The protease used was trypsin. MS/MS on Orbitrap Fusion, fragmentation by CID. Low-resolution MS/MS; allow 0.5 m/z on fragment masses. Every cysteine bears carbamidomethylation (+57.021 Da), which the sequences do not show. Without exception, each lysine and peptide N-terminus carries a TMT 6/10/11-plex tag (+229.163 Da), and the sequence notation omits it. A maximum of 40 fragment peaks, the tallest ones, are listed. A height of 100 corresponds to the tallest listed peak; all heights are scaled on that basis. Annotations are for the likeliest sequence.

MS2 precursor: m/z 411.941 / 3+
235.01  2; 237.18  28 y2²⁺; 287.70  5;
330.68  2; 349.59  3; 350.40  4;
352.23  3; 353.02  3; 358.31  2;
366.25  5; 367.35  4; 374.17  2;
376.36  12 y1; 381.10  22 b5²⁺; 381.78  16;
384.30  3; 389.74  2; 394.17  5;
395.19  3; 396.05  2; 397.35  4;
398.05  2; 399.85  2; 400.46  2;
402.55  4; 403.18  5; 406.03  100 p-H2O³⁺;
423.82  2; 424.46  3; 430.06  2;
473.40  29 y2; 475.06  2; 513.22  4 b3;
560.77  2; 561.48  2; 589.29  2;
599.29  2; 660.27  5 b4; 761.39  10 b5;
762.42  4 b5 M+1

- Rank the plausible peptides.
    LGIFTPK	98%

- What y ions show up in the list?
  y1 and y2.

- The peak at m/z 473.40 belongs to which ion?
  At m/z 473.40: y2, corresponding to the last 2 residues (PK), charge 1+.

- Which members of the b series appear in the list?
  b3, b4 and b5.

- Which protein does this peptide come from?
  Elongation factor 4 (lepA, P60787), residues 237 to 243.